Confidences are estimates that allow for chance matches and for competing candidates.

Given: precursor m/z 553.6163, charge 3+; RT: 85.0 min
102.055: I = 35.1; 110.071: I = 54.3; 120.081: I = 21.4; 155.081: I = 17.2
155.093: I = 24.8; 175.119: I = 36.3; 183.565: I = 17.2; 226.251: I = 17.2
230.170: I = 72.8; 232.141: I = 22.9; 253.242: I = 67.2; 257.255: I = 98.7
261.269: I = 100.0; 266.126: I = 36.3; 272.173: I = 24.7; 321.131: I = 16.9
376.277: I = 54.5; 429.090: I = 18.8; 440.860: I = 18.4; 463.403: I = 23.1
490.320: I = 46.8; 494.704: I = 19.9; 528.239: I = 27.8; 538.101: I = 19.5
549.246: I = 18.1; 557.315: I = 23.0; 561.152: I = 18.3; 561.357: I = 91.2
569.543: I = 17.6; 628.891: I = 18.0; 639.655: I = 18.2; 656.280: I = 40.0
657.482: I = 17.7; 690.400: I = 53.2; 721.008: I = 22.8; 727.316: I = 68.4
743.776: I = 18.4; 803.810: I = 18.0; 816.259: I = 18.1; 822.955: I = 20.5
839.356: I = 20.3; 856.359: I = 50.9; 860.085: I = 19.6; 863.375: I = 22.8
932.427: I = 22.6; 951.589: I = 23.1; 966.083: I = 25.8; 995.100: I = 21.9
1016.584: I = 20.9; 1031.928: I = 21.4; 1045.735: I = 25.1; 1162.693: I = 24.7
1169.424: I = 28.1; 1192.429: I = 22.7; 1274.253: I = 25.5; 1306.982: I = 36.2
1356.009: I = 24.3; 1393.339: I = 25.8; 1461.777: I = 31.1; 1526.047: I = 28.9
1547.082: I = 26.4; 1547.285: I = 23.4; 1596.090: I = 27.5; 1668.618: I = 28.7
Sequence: HQNFEAELEANK[+229.1629]
How sure: near certain, 99%
Mods: a TMT 6/10/11-plex tag on K12; Elemental formula: C69[13C]4H112N19[15N]O24; Cleavages seen: 8 of 11; Protein's organism: Mytilus galloprovincialis; Precursor neutral mass: 1657.827 Da; Stretches of unproven order: H1-Q2, N3-E5
Ions assigned: y1 (376.28) | y2 (490.32) | y3 (561.36) | y4 (690.40) | b2 (266.13) | b5 (656.28) | b6 (727.32) | b7 (856.36) | imm(E) (102.06) | imm(H) (110.07) | imm(F) (120.08) | whole tag (230.17)

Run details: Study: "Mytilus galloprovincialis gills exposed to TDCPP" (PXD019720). Sample organism: Mytilus galloprovincialis. Sample details: run type: fraction series; material: gills; mixed conditions: control, solvent control (acetone) and TDCPP 10 µg/L at 7 and 28 days; extract: high pH reversed-phase peptide fraction; fraction: fraction 1. Digested with trypsin. The spectra were recorded on LTQ Orbitrap Elite.